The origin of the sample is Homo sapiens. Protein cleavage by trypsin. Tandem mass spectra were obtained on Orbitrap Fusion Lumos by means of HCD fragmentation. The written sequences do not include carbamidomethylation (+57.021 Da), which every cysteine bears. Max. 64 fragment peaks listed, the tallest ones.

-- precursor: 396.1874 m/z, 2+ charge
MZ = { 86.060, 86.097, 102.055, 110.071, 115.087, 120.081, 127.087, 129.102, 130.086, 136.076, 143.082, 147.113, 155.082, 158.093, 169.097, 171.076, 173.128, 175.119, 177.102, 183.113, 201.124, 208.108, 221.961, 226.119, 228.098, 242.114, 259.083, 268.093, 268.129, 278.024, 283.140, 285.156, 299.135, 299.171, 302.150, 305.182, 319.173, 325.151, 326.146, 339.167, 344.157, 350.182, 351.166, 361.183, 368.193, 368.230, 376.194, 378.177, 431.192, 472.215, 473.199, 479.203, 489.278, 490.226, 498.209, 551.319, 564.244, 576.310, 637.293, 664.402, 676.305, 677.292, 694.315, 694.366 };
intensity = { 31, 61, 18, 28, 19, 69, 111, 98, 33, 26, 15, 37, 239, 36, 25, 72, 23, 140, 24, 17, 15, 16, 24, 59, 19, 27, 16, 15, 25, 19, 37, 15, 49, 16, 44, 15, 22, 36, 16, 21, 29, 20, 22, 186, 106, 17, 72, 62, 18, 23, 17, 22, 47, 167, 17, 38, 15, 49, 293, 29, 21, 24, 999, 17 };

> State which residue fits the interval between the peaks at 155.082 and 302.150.
Observed 147.068, residue mass 147.068, matched to phenylalanine (F).

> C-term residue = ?
Arginine (R).

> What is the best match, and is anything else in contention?
PGFEGER - firm, 99%

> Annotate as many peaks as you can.
mz,ion
175.119,y(1)
361.183,y(3)
490.226,y(4)
637.293,y(5)
694.315,y(6)
155.082,b(2)
302.150,b(3)
431.192,b(4)
158.093,y(1)-NH3
344.157,y(3)-NH3
472.215,y(4)-H2O
473.199,y(4)-NH3
676.305,y(6)-H2O
677.292,y(6)-NH3
127.087,a(2)
102.055,E immonium
120.081,F immonium

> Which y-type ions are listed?
y1, y3, y4, y5 and y6.

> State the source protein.
Collagen alpha-1(VI) chain (COL6A1, P12109), residues 265 to 271.

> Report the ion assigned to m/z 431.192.
The identity of the m/z 431.192 peak is b(4): the first 4 residues (PGFE), charge 1+.